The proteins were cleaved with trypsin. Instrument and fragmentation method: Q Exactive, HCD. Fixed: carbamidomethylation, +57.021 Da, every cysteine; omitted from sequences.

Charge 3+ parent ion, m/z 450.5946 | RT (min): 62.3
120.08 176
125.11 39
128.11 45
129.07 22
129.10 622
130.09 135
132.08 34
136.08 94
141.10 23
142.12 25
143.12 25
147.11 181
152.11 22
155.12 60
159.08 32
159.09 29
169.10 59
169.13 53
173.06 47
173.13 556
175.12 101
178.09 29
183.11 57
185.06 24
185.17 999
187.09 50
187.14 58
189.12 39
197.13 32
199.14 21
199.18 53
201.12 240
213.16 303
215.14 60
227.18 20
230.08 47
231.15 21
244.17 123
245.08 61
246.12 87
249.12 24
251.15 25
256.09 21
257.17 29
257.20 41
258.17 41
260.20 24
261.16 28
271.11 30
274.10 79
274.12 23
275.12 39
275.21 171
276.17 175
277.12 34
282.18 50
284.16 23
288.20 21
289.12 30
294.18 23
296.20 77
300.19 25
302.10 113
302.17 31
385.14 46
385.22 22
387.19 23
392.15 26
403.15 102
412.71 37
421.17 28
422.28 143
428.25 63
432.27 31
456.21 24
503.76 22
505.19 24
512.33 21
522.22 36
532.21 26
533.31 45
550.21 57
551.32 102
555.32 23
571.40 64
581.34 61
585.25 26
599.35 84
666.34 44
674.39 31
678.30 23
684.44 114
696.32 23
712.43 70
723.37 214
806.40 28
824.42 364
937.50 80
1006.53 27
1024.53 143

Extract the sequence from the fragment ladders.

Taking the precursor at m/z 450.5946 with its charge of 3+, we get a neutral mass of 1348.762 Da.

y series, reading in from the C-terminus, initial value water plus a proton (19.018):
y1 147.11: +128.09 = K
y2 275.21: +128.10 = K
y3 422.28: +147.07 = F
y4 551.32: +129.04 = E
y5 666.34: +115.02 = D
y6 723.37: +57.03 = G
y7 824.42: +101.05 = T
y8 937.50: +113.08 = L/I
y9 1024.53: +87.03 = S
What remains between the final y ion and the whole peptide (MH+)? 325.24 = an unresolved gap

So far the sequence reads [325.24]SLTGDEFKK, with masses in place of the unread parts. Mass does not tell L from I, so L stands for either.

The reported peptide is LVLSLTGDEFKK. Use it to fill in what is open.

325.24 Da is LVL, whose residues add up to 325.237.
Calculated mass 1348.760 Da; observed 1348.762 Da.

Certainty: 0.99
Ions assigned:
120.08 → F immonium
129.10 → y1-H2O
130.09 → y1-NH3
147.11 → y1
159.08 → int(TG)
173.06 → int(GD)
173.13 → int(LS-CO)
183.11 → int(LS-H2O)
185.17 → a2
187.14 → int(LT-CO)
197.13 → int(LT-H2O)
201.12 → int(LS)
213.16 → b2
215.14 → int(LT)
245.08 → int(DE)
249.12 → int(EF-CO)
257.20 → y2-H2O
275.21 → y2
276.17 → int(FK)
277.12 → int(EF)
282.18 → int(VLS-H2O)
284.16 → int(SLT-H2O)
300.19 → int(VLS)
302.10 → int(GDE)
302.17 → int(SLT)
387.19 → int(LTGD)
392.15 → int(DEF)
403.15 → int(TGDE)
412.71 → y7²⁺
422.28 → y3
503.76 → y9-H2O²⁺
533.31 → y4-H2O
551.32 → y4
666.34 → y5
723.37 → y6
806.40 → y7-H2O
824.42 → y7
937.50 → y8
1006.53 → y9-H2O
1024.53 → y9